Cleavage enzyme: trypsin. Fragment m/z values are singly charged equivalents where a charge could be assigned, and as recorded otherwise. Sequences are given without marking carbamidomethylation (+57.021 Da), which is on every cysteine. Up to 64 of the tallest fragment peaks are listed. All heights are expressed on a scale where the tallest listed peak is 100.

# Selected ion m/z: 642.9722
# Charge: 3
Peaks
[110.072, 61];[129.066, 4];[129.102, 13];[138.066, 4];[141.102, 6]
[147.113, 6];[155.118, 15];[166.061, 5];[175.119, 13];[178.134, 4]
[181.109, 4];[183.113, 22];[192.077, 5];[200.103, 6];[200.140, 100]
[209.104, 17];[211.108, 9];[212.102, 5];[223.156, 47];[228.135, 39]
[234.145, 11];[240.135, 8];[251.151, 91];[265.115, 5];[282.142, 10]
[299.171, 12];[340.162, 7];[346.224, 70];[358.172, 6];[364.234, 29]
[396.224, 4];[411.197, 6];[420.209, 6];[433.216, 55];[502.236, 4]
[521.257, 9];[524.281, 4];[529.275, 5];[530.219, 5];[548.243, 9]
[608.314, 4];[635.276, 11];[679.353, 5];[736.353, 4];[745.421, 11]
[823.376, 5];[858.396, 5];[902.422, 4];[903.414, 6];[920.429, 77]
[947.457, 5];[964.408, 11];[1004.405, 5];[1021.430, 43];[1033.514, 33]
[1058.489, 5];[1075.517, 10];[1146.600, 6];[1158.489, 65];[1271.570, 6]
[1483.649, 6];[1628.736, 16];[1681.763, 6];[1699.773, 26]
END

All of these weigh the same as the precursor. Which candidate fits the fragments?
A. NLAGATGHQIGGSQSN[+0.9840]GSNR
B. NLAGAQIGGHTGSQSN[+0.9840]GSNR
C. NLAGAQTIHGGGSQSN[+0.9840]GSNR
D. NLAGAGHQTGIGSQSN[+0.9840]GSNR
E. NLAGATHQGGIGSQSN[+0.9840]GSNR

C

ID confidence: 0.98
Interpreted peaks: 200.140 is a2; 251.151 is int. IH; 1158.489 is y12; 110.072 is imm(H); 433.216 is y4; 223.156 is int. IH-CO; 1021.430 is y11; 228.135 is b2; 1699.773 is y18; 1628.736 is y17; 175.119 is y1; 299.171 is b3; 635.276 is y6; 964.408 is y10; 282.142 is b3-NH3; 211.108 is b2-NH3; 548.243 is y5; 1271.570 is y13; 358.172 is int. GAQT; 1681.763 is y18-H2O; 200.103 is int. AQ; 1483.649 is y15-NH3; 1004.405 is y11-NH3; 129.066 is int. AG